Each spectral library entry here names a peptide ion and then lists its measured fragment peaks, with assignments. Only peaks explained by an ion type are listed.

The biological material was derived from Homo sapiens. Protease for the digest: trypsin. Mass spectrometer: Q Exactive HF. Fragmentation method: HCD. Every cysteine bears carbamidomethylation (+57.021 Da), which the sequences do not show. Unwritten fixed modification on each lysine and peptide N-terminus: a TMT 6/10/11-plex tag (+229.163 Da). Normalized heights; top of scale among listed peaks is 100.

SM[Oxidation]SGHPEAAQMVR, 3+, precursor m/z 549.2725
901.456[47] "y8"
804.403[33] "y7"
786.393[6] "y7-H2O"
745.350[5] "b5"
717.356[4] "a5"
681.352[12] "b5-CH4SO"
675.361[37] "y6"
608.291[16] "b4"
604.324[14] "y5"
551.270[4] "b3"
544.293[39] "b4-CH4SO"
533.287[7] "y4"
487.272[16] "b3-CH4SO"
464.238[4] "b2"
451.231[4] "y8^2"
405.228[6] "y3"
400.239[6] "b2-CH4SO"
388.201[4] "y3-NH3"
373.179[3] "b5^2"
369.177[4] "PEAA internal"
317.202[8] "b1"
298.140[12] "PEA internal"
289.207[9] "a1"
274.187[3] "y2"
271.140[7] "AAQ internal"
257.161[5] "y2-NH3"
235.119[4] "HP internal"
230.170[22] "whole tag"
227.103[18] "PE internal"
200.103[4] "AQ internal"
199.108[22] "PE-CO internal"
175.119[27] "y1"
158.092[6] "y1-NH3"
110.072[100] "immonium H"
Match probability: 99%

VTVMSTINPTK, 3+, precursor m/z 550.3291
848.475[17] "b6"
830.464[46] "b6-H2O"
820.480[11] "a6"
747.427[37] "b5"
729.417[39] "b5-H2O"
719.431[7] "a5"
688.419[25] "y4"
671.391[7] "y4-NH3"
660.395[57] "b4"
632.401[5] "a4"
574.376[82] "y3"
556.366[7] "y3-H2O"
529.355[100] "b3"
511.344[15] "b3-H2O"
501.359[18] "a3"
477.323[51] "y2"
459.312[9] "y2-H2O"
430.286[59] "b2"
412.276[9] "b2-H2O"
376.276[66] "y1"
329.238[28] "b1"
301.244[15] "a1"
287.692[12] "y3^2"
230.170[80] "whole tag"
228.134[7] "IN internal"
Match probability: 99%